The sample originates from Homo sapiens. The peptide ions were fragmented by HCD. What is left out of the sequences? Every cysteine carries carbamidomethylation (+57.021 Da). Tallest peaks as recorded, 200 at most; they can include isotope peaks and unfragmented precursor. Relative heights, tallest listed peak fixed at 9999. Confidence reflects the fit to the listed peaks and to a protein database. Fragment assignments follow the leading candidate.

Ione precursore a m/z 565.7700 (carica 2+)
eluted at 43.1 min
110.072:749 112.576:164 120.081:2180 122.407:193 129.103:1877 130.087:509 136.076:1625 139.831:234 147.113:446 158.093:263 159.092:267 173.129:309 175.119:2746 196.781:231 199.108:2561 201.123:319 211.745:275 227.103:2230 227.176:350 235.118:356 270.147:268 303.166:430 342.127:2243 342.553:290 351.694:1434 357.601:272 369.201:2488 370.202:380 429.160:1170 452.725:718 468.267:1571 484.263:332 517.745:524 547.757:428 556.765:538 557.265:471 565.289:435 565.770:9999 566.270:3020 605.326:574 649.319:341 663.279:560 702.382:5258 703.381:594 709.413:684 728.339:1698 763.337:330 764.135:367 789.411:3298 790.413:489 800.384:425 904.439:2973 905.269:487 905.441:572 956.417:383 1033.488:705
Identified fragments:
mz,ion
175.119,y1
369.201,y3
468.267,y4
605.326,y5
303.166,y5^2
702.382,y6
351.694,y6^2
789.411,y7
904.439,y8
452.725,y8^2
1033.488,y9
227.103,b2
342.127,b3
429.160,b4
663.279,b6
956.417,b9
158.093,y1-NH3
199.108,a2
556.765,precursor-H2O^2
565.770,precursor^2
235.118,internal PH
110.072,imm H
370.202,y3 M+1
557.265,precursor-H2O^2 M+1
566.270,precursor^2 M+1
703.381,y6 M+1
790.413,y7 M+1
905.441,y8 M+1
ID: PEDSPHVGHR
ID confidence: very strong, 99%
Modifications: none
Monoisotopic mass: 1129.5265 Da
Precursor mass error: -0.9 ppm
Bond coverage: 8 of 9
Taxon: Homo sapiens
Measured neutral mass: 1129.525 Da
Stretches of unproven order: G8-H9